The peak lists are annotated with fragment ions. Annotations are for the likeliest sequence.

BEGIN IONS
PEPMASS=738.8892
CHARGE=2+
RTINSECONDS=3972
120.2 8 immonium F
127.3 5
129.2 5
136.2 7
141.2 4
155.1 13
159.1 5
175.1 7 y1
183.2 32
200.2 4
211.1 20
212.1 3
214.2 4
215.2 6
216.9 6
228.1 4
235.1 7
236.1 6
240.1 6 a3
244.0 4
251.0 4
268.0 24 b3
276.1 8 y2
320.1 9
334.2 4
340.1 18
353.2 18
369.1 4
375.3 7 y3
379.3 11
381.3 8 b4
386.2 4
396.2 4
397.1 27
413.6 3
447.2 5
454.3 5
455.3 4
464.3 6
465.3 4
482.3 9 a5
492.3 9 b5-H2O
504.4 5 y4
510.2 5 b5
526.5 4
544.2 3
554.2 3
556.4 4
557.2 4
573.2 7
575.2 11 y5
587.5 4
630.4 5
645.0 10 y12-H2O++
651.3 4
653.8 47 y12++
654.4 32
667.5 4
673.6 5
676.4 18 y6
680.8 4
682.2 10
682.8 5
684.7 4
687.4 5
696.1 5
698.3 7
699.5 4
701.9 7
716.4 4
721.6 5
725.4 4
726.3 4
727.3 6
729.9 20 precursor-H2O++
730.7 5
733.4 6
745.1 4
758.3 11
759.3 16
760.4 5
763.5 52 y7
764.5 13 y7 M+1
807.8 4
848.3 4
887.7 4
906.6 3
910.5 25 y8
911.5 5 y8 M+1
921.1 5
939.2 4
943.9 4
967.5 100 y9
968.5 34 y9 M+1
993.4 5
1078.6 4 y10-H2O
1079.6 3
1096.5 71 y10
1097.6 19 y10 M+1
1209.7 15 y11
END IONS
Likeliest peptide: IGPLEGFSTAEVTR
P(correct): 0.99
Precursor error: +1.2 ppm
Bond coverage: 12 of 13
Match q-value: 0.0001
Source protein: Secondary thiamine-phosphate synthase enzyme YjbQ (KEC54_17860, A0AAX3WBN5)
Protein positions: 11-24
Taxon: Methylorubrum extorquens
Precursor neutral mass: 1475.764 Da
Residues whose order the peaks leave open: I1-G2

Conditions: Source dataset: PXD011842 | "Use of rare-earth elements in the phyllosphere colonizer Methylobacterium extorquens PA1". The sample was obtained from Methylorubrum extorquens PA1. Cells lysed in 8 M urea by sonication, reduced with TCEP, alkylated with iodoacetamide, trypsin-digested, C18-desalted; nanoLC on a 50 cm EASY-Spray C18 column, Orbitrap Fusion DDA top-speed with HCD and ion-trap MS2. Conditions of this sample: strain: PA1; material: bacterial cells; setting: in planta (Arabidopsis thaliana phyllosphere). The sample was digested using trypsin. Instrument: Orbitrap Fusion (fragmentation by HCD). Low-resolution MS/MS; allow 0.5 m/z on fragment masses.